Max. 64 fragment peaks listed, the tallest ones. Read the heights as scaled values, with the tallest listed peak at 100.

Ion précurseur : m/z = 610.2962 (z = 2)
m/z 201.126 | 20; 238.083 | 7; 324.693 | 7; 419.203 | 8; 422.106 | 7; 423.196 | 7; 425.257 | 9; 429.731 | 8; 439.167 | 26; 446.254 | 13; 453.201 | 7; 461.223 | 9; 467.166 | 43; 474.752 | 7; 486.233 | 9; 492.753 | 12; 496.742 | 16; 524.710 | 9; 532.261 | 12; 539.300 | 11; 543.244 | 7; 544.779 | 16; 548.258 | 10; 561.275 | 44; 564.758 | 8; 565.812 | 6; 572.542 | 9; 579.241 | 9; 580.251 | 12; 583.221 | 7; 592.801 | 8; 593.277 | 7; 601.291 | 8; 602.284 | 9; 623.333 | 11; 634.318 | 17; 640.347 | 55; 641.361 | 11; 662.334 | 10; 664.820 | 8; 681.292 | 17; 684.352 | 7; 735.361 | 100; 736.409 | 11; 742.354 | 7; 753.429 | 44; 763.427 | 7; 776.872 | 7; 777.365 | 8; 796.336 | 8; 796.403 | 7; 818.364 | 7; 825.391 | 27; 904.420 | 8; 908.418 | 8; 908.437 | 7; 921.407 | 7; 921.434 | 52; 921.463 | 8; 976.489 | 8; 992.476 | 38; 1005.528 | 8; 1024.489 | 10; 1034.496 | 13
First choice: unidentified
Precursor neutral mass: 1218.578 Da

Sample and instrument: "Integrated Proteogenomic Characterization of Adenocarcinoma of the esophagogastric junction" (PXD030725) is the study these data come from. Organism of origin: Homo sapiens. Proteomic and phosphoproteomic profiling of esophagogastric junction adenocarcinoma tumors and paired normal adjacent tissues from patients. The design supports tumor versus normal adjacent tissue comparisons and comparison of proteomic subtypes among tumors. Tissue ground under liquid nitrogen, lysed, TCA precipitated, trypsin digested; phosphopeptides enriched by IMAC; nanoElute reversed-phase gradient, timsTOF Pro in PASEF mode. Experimental condition: material: esophagogastric junction tissue. Cleaved with trypsin.